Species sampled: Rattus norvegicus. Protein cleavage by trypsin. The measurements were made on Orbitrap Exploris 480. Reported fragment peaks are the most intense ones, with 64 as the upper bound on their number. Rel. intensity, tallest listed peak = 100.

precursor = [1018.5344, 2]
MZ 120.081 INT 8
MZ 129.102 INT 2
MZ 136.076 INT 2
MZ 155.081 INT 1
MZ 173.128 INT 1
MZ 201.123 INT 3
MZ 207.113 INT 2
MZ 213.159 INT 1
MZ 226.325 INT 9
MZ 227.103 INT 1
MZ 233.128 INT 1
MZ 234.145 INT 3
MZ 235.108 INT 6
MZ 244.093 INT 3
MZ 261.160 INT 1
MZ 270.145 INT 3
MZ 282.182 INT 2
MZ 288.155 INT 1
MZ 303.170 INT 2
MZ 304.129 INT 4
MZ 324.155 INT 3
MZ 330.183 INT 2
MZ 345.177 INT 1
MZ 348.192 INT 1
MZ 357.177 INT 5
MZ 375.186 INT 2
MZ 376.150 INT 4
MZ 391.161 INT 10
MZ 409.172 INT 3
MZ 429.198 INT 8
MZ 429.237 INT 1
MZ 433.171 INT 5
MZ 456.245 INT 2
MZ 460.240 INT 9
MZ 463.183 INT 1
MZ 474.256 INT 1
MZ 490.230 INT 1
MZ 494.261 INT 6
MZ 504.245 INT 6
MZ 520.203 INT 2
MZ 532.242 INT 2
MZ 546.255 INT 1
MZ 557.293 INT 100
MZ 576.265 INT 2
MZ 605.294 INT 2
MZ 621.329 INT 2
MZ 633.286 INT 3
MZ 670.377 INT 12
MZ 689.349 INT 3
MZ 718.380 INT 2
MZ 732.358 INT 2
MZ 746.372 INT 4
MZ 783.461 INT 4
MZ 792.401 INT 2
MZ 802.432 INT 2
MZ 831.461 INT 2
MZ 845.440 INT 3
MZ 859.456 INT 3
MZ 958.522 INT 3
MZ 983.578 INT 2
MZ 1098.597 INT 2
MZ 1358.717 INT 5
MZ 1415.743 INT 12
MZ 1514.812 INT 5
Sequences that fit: {"FSSSIVGPYDSIILPPESK": "99%"}
Calculated monoisotopic mass: 2035.0514 Da
Error: +1.4 ppm
Cleavages seen: 12 of 18
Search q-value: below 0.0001
From protein: Oxaloacetate tautomerase Fahd2a, mitochondrial (Fahd2a, B2RYW9)
What each peak is: 234.145 -> y2; 460.240 -> y4; 557.293 -> y5; 670.377 -> y6; 783.461 -> y7; 983.578 -> y9; 1098.597 -> y10; 1358.717 -> y12; 1415.743 -> y13; 1514.812 -> y14; 235.108 -> b2; 409.172 -> b4; 621.329 -> b6; 129.102 -> y1-18; 345.177 -> y3-18; 304.129 -> b3-18; 391.161 -> b4-18; 504.245 -> b5-18; 207.113 -> a2; 155.081 -> internal-GP; 173.128 -> internal-SI-28; 201.123 -> internal-SI; 213.159 -> internal-IV; 227.103 -> internal-PE; 270.145 -> internal-SSI-18; 288.155 -> internal-SSI; 324.155 -> internal-PPE; 375.186 -> internal-SSSI; 376.150 -> internal-PYD; 429.237 -> internal-DSII; 433.171 -> internal-GPYD; 463.183 -> internal-PYDS; 576.265 -> internal-PYDSI; 689.349 -> internal-PYDSII; 120.081 -> F immonium; 136.076 -> Y immonium